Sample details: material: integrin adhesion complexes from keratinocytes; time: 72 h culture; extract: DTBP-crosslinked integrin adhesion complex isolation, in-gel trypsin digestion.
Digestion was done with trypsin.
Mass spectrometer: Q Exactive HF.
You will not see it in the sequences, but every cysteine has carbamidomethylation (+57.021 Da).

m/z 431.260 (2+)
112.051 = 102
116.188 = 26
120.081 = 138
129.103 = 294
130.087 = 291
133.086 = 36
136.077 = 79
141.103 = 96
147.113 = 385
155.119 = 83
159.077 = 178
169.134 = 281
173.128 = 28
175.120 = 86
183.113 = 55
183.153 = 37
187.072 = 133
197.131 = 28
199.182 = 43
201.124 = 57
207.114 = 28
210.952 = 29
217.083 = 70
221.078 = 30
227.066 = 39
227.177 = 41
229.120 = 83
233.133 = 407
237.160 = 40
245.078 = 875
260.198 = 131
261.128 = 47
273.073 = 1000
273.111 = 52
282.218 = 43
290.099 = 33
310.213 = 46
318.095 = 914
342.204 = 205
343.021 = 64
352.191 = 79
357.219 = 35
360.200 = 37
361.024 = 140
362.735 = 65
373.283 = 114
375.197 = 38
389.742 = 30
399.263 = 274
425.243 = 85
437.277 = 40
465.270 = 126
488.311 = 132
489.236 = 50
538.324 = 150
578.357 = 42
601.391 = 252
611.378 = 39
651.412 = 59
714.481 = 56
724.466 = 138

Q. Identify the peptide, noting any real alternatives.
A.
#1 M[+15.9949]ILDLLK [high, 98%]

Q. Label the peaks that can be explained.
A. 147.113 y1, 260.198 y2, 373.283 y3, 488.311 y4, 601.391 y5, 714.481 y6, 261.128 b2, 489.236 b4, 129.103 y1-H2O, 130.087 y1-NH3, 197.131 b2-CH4SO, 310.213 b3-CH4SO, 425.243 b4-CH4SO, 538.324 b5-CH4SO, 651.412 b6-CH4SO, 233.133 a2, 399.263 p-CH4SO 2+, 342.204 ILD internal